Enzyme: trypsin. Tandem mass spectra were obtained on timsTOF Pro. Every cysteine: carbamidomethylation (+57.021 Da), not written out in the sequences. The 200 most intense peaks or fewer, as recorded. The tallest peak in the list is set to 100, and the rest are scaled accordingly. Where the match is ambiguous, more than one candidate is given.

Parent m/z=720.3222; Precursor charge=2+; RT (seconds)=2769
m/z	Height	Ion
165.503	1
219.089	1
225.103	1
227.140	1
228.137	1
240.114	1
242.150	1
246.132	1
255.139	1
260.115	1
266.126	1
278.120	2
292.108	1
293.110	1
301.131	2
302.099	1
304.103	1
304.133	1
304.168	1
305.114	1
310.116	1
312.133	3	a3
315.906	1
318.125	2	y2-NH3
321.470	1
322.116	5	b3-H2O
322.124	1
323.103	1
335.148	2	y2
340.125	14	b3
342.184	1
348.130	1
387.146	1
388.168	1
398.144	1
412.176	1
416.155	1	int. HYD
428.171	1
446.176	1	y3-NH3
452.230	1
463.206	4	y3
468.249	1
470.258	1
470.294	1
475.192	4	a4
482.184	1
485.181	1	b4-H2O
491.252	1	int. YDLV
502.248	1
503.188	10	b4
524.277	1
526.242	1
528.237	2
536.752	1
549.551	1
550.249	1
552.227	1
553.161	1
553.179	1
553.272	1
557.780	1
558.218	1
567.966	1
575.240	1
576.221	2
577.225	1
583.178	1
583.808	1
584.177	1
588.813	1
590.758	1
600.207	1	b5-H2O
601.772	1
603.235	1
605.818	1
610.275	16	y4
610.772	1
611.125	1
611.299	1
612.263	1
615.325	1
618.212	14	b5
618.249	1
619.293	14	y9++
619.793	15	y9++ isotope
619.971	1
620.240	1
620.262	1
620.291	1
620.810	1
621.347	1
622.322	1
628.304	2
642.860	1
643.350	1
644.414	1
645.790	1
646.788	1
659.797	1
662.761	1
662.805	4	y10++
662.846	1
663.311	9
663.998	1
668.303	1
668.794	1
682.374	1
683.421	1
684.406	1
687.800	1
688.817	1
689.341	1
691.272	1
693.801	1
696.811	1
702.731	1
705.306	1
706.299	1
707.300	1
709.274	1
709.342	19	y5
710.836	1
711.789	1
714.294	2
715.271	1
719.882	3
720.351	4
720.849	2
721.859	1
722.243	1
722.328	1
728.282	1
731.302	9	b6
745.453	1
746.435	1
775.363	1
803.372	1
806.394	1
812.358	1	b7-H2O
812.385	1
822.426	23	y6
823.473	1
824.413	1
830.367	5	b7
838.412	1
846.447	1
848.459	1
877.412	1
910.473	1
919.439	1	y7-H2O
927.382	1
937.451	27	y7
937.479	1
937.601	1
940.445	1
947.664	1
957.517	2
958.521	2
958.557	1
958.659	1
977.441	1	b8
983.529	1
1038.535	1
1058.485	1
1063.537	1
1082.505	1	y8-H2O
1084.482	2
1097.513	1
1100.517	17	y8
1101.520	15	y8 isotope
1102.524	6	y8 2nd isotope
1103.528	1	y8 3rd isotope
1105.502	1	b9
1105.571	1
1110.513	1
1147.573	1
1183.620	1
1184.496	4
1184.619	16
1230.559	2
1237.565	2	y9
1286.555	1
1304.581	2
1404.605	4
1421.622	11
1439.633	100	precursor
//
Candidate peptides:
#1 DSHYDLVFQCR	99%
Chemical formula: C62H90N18O20S; Monoisotopic mass: 1438.6299 Da; Explained intensity: 67%; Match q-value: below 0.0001; Stretches of unproven order: C10-R11